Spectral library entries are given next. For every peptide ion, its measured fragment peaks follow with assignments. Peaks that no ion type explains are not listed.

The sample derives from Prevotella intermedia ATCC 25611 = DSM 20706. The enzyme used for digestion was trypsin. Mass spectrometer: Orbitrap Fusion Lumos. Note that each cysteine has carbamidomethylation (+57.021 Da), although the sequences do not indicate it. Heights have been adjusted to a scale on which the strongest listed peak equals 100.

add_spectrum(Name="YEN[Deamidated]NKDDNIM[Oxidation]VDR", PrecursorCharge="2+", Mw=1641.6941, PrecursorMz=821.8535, mz=np.array([136.076,175.119,265.118,290.146,293.114,358.173,389.214,408.140,472.252,473.199,529.268,536.249,561.269,586.290,618.289,633.257,643.804,649.336,667.292,675.803,699.379,731.312,763.377,765.307,789.857,790.358,812.852,813.347,814.406,878.406,880.333,929.433,976.407,993.430,1057.529,1107.455,1121.528,1122.525,1171.567,1235.576,1286.597,1350.601]), intensity=np.array([69,52,71,17,48,7,15,19,33,8,13,26,16,18,24,7,20,10,10,28,30,10,27,7,77,82,16,21,34,27,12,100,6,81,28,14,10,14,11,9,25,12]), annotation=["immonium Y","y1+","a2+","y2+","b2+","int(N[Deamidated]NK)","y3+","b3+","y4-CH4SO+","int(N[Deamidated]NKD)","y9-CH4SO++","y4+","y9++","y10-CH4SO++","y10++","b5-NH3+","y11-CH4SO++","y5+","y11-NH3++","y11++","y6-CH4SO+","y12-H2O++","y6+","b6+","precursor-CH4SO++","precursor-CH4SO++ isotope","precursor-H2O++","precursor-NH3++","y7-CH4SO+","y7+","b7+","y8-CH4SO+","y8-NH3+","y8+","y9-CH4SO+","b9+","y9+","y9+ isotope","y10-CH4SO+","y10+","y11-CH4SO+","y11+"])
Confidence: 99%

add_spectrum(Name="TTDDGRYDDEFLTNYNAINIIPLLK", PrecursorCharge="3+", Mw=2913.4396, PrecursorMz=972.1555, mz=np.array([120.081,129.102,136.076,147.113,186.087,211.144,228.135,260.197,324.228,341.219,412.259,470.334,583.419,646.280,810.545,923.627,924.375,994.664,1039.398,1108.710,1168.438,1287.516,1315.505,1400.603,1428.594,1643.686]), intensity=np.array([25,6,12,10,7,12,9,14,13,10,6,100,16,9,17,14,10,13,20,13,26,10,31,10,22,10]), annotation=["immonium F","y1-H2O+","immonium Y","y1+","int(NA)","int(IP)","int(IN)","y2+","int(IIP)","int(INI)","int(AINI)","y4+","y5+","b6+","y7+","y8+","b8+","y9+","b9+","y10+","b10+","a11+","b11+","a12+","b12+","b14+"])
Confidence: 99%